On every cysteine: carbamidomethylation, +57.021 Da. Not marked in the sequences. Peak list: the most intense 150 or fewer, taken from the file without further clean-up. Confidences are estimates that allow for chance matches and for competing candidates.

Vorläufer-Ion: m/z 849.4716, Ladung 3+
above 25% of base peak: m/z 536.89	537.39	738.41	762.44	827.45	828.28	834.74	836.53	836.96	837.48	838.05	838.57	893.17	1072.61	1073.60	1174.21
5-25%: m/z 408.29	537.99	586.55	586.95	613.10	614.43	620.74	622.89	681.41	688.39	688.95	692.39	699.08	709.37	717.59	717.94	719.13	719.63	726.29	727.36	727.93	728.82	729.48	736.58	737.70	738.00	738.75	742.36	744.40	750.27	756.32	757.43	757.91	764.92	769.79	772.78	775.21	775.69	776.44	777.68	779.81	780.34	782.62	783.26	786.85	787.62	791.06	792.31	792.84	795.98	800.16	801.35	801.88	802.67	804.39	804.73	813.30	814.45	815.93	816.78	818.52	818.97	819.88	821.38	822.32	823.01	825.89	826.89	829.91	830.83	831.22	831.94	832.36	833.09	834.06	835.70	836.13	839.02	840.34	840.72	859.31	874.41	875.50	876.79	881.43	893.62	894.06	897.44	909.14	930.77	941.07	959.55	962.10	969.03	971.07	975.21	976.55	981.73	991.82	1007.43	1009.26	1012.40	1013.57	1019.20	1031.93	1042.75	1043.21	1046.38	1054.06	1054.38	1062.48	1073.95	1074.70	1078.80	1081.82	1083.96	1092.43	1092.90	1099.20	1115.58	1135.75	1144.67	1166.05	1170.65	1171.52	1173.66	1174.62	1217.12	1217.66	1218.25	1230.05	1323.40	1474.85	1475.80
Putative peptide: ISYVDAILGTTLKVPTVDGEVDLK
Reliability: 99%
Molecular formula: C115H192N26O38
Share of listed intensity explained: 24%
Backbone bonds with an ion: 8 of 23
Observed mass: 2545.393 Da
Order taken from the database: I1-S2, D5-I7, G9-K13, P15-T16, V17-K24
Ions assigned: [(1072.61, "y10"), (536.89, "y10++"), (837.48, "b16++"), (836.53, "y16++"), (1073.60, "y10 13C"), (893.17, "y17++"), (762.44, "b7"), (1474.85, "b14"), (1475.80, "b14 13C"), (1173.66, "y22++"), (688.39, "b13++"), (757.43, "y14++ or y7-H2O"), (875.50, "b8"), (1171.52, "y11"), (1042.75, "y20++"), (738.00, "b14++"), (1092.43, "y21++"), (874.41, "y8")]

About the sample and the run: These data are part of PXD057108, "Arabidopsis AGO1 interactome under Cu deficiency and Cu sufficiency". Organism(s): Arabidopsis thaliana. The sample: strain: Col-0; material: seedlings; time: 12 days growth; extract: Strep-Tactin affinity purification of TST-AGO1 complexes. The peptides come from proteins digested with trypsin. Fragmentation was carried out by CID, with Orbitrap Fusion as the instrument. Fragment m/z values are accurate only to about 0.5.